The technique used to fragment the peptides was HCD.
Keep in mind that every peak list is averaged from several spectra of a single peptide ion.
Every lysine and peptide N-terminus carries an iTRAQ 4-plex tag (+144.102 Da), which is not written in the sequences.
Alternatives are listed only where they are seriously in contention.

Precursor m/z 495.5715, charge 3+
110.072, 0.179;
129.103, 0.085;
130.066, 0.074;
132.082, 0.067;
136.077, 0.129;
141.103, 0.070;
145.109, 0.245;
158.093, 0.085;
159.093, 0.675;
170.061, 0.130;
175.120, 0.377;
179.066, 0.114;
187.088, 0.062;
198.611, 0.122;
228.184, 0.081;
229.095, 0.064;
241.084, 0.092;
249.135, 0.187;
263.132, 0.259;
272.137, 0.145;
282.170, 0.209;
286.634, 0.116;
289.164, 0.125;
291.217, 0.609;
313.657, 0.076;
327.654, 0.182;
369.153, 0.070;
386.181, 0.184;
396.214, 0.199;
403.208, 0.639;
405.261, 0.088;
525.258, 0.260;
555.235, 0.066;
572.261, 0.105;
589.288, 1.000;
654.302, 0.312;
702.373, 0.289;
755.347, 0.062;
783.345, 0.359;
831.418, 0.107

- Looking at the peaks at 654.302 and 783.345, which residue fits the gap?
  That is a gap of 129.043, so it matches glutamate (E) (residue mass 129.043).

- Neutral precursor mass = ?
  1483.693 Da, obtained as 3 × (m/z − 1.00728).

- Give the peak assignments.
  110.072: Imm-H, 145.109: cleaved tag, 158.093: y1-NH3, 159.093: Imm-W, 175.120: y1, 198.611: b2++, 229.095: int NN, 263.132: b3++, 272.137: y2-NH3, 282.170: b1, 286.634: y4-NH3++, 289.164: y2, 327.654: b4++, 386.181: y3-NH3, 396.214: b2, 403.208: y3, 525.258: b3, 572.261: y4-NH3, 589.288: y4, 654.302: b4, 702.373: y5, 755.347: a5, 783.345: b5, 831.418: y6

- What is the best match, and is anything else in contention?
  1) HNEEELWNNR: 0.99

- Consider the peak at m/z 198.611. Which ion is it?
  m/z 198.611 is b2++: the first 2 residues (HN), charge 2+.

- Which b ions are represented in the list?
  b1, b2, b3, b4 and b5.